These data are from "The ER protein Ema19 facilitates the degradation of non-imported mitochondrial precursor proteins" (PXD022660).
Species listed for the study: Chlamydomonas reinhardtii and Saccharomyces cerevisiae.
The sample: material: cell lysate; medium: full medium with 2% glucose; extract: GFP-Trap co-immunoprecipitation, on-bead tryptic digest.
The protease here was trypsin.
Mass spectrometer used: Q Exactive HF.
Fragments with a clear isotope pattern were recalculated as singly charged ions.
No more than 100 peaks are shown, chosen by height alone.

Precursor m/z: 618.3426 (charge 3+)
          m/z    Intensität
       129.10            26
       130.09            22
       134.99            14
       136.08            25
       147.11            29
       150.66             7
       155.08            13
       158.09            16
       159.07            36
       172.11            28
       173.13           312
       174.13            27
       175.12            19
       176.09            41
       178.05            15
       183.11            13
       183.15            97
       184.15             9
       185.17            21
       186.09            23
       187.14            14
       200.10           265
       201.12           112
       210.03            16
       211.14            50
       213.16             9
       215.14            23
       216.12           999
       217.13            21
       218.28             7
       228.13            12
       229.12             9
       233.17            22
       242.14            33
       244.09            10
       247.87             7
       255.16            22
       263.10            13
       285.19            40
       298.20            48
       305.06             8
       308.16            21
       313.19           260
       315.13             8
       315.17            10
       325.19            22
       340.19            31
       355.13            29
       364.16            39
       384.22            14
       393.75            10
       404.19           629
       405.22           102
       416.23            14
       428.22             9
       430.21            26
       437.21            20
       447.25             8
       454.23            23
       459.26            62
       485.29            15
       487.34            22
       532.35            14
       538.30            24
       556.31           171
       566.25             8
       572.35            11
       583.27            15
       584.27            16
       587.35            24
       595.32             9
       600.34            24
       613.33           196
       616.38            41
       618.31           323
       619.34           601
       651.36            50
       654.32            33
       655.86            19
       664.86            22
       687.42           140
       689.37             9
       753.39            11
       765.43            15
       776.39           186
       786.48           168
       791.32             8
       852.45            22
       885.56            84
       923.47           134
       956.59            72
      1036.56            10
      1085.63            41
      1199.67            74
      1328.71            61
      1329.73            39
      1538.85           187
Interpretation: SLNPIENEAVVAEALRK
Certainty: very strong
Elemental formula: C80H137N23O27
Calculated monoisotopic mass: 1852.0054 Da
Precursor error: +0.3 ppm
Explained intensity: 24%
Bond coverage: 12 of 16
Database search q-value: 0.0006
Source protein: Multisite-specific tRNA:(cytosine-C(5))-methyltransferase (NCL1, P38205)
Taxon: Saccharomyces cerevisiae
Residues whose order the peaks leave open: S1-L2, P4-I5, A14-R16
Matched peaks:
173.13  a2
1538.85  y14
786.48  y7
687.42  y6
201.12  b2
885.56  y8
1199.67  y11
956.59  y9
1328.71  y12
1085.63  y10
616.38  y5
340.19  internal PIE
147.11  y1
174.13  a2 13C
129.10  y1-H2O
600.34  y11++
664.86  y12++
130.09  y1-NH3
325.19  internal LNP
487.34  y4
655.86  y12-H2O++
583.27  internal PIENE
183.11  b2-H2O
315.17  b3
393.75  y7++
315.13  internal NEA